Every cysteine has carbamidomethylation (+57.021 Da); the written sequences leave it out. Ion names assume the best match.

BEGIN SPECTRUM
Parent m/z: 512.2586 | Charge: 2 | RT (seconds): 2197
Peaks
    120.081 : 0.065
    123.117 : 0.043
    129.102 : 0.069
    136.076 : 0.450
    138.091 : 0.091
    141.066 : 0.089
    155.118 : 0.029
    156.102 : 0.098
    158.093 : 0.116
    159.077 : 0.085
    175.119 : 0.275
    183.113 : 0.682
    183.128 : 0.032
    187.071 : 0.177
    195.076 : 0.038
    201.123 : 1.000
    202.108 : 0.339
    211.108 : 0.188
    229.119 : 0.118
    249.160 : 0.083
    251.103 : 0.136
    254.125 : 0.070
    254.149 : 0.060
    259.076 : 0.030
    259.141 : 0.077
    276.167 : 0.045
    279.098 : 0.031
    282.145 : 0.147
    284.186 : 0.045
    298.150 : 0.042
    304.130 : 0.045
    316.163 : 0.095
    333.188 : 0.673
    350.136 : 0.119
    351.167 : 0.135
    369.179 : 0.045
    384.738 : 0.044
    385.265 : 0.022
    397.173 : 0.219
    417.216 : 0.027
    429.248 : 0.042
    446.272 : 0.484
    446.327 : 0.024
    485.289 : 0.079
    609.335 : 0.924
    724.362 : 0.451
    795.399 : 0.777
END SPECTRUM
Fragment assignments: y1+ +R = 175.119 | y2+ +T = 276.167 | y3+ +G = 333.188 | y4+ +L = 446.272 | y5+ +Y = 609.335 | y6+ +D = 724.362 | y7+ +A = 795.399 | b2+ +EV = 229.119 | y1-NH3+ = 158.093 | y2-NH3+ = 259.141 | y3-NH3+ = 316.163 | y4-NH3+ = 429.248 | b2-H2O+ = 211.108 | b3-H2O+ = 282.145 | b4-H2O+ = 397.173 | a2+ = 201.123 | internal GT-H2O = 141.066 | internal GT = 159.077 | internal AD = 187.071 | internal DY-CO = 251.103 | internal DY = 279.098 | internal ADY = 350.136 | imm(Y) = 136.076
Assignment: EVADYLGTR
Confidence in the match: firm
Runners-up: none
Mods: none
Share of listed intensity explained: 75%
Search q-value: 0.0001
Stretches of unproven order: E1-V2

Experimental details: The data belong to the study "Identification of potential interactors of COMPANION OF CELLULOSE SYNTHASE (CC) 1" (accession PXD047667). Sample from Arabidopsis thaliana. The sample: material: seedlings; time: 10 days growth; medium: liquid half-strength Murashige and Skoog with 1% sucrose; extract: microsomal fraction, anti-GFP immunoprecipitation. Enzyme used for proteolysis: trypsin. The mass spectrometer used was Q Exactive HF, with HCD as the fragmentation method.